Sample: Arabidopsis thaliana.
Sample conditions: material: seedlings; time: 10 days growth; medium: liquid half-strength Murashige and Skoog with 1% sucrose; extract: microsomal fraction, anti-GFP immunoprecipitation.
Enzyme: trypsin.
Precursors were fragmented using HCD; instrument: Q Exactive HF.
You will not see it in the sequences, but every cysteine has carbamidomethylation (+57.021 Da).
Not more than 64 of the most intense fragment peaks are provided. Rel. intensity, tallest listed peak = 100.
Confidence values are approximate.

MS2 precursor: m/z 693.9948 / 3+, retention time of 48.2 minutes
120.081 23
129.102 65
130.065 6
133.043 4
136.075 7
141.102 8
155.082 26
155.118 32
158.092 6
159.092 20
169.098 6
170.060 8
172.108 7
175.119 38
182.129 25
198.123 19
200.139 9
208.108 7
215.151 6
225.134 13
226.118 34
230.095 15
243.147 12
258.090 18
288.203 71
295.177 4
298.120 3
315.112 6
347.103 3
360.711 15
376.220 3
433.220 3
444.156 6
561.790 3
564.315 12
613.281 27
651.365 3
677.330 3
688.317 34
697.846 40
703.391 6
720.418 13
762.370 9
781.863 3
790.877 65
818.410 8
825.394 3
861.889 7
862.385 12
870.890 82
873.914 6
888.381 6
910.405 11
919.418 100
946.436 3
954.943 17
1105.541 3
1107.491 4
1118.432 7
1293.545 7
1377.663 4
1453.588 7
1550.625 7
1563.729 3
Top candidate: [Carbamyl]-KAPCGEGTNTWDRFELR
Estimated confidence: 90%
Not ruled out: none found
Elemental formula: C88H134N28O29S; Theoretical neutral mass: 2078.9592 Da; Precursor error: +1.6 ppm; Bond coverage: 11 of 16; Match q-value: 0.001; Neutral mass: 2078.963 Da
Ion assignments: {"175.119": "y1", "288.203": "y2", "564.315": "y4", "720.418": "y5", "360.711": "y5^2", "561.790": "y8^2", "697.846": "y11^2", "762.370": "y12^2", "790.877": "y13^2", "870.890": "y14^2", "919.418": "y15^2", "613.281": "y15^3", "954.943": "y16^2", "172.108": "b1", "243.147": "b2", "158.092": "y1-NH3", "703.391": "y5-NH3", "818.410": "y6-NH3", "1105.541": "y8-NH3", "1377.663": "y11-NH3", "1563.729": "y13-NH3", "781.863": "y13-H2O^2", "861.889": "y14-H2O^2", "862.385": "y14-NH3^2", "910.405": "y15-H2O^2", "946.436": "y16-NH3^2", "225.134": "b2-H2O", "226.118": "b2-NH3", "888.381": "b15-NH3^2", "215.151": "a2", "688.317": "p-NH3^3", "141.102": "internal AP-CO", "169.098": "internal AP", "230.095": "internal PC-CO", "258.090": "internal PC", "315.112": "internal PCG", "347.103": "internal CGE", "433.220": "internal RFE", "444.156": "internal PCGE", "120.081": "F immonium", "133.043": "C(cam) immonium", "159.092": "W immonium"}